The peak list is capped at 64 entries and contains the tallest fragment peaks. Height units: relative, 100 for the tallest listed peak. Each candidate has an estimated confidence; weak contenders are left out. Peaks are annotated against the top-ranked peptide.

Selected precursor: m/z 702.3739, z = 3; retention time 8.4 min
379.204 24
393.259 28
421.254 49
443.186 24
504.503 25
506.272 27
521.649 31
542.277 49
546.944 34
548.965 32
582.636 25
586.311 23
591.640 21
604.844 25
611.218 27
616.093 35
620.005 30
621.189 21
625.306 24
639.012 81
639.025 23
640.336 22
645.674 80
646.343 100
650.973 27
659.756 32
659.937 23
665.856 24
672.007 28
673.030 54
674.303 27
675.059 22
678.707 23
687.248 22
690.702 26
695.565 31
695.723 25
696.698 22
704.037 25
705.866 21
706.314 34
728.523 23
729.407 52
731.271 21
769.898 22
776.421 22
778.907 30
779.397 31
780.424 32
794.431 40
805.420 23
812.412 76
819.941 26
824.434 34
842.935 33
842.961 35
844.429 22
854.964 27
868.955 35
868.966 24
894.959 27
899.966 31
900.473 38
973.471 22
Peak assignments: 393.259 -> a4+; 421.254 -> b4+; 645.674 -> y17+++; 696.698 -> parent-NH3+++; 729.407 -> b13++; 769.898 -> y14-H2O++; 776.421 -> y7+; 778.907 -> y14++; 842.935 -> y15++
Best candidate: AVHIQPAQEQARKEAEKTA (confidence 0.60); alternatively another sequence or form (confidence 0.40)
Observed mass: 2104.100 Da

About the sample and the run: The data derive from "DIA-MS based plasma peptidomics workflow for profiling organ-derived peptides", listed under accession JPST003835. Sample: Mus musculus. Experimental condition: material: muscle; extract: endogenous peptide extract. Proteolytic digestion was not part of the sample preparation. Spectra were acquired on timsTOF HT.